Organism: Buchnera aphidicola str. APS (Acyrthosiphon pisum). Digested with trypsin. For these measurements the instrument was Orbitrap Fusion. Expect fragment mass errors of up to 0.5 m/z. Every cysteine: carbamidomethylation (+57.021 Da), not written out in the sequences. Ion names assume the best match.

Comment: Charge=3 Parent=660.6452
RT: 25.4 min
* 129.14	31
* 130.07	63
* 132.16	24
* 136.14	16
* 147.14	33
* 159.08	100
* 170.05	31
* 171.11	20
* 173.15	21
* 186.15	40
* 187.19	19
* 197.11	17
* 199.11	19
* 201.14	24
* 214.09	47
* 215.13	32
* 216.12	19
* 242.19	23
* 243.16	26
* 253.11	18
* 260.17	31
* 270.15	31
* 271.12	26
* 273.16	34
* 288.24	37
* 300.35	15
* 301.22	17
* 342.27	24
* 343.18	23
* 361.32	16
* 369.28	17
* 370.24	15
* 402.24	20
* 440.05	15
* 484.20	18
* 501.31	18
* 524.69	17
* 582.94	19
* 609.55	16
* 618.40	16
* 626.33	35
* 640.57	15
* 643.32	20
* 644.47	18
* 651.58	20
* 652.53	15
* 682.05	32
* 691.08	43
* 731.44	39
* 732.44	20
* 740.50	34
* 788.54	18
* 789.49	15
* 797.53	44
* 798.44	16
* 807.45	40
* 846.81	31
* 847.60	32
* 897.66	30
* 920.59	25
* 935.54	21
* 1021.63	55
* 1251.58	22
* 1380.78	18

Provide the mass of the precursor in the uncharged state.
The m/z less the proton mass (1.00728), all multiplied by 3, is 1978.914 Da.

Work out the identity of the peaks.
y(1) +K (147.14), y(2) +I (260.17), y(3) +T (361.32), y(5) +KE (618.40), y(8) +SDD (935.54), y(10)(2+) +ND (582.94), y(11) +S (1251.58), y(11)(2+) (626.33), y(12) +E (1380.78), y(12)(2+) (691.08), y(13)(2+) +V (740.50), y(14)(2+) +N (797.53), y(15)(2+) +V (846.81), y(16)(2+) +T (897.66), b(2) +WT (288.24), b(4) +VN (501.31), b(12)(2+) (682.05), y(1)-H2O (129.14), y(2)-H2O (242.19), y(2)-NH3 (243.16), b(2)-H2O (270.15), b(3)-H2O (369.28), b(4)-NH3 (484.20), y(14)-H2O(2+) or a(7) (788.54), W immonium (159.08)

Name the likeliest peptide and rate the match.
{"WTVNVESNDSDDKETIK": 0.99}

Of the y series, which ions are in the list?
y1, y2, y3, y5, y8, y10, y11, y12, y13, y14, y15 and y16.

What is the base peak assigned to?
m/z 159.08 is identified as W immonium, representing the immonium ion of tryptophan.

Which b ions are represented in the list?
b2, b4 and b12.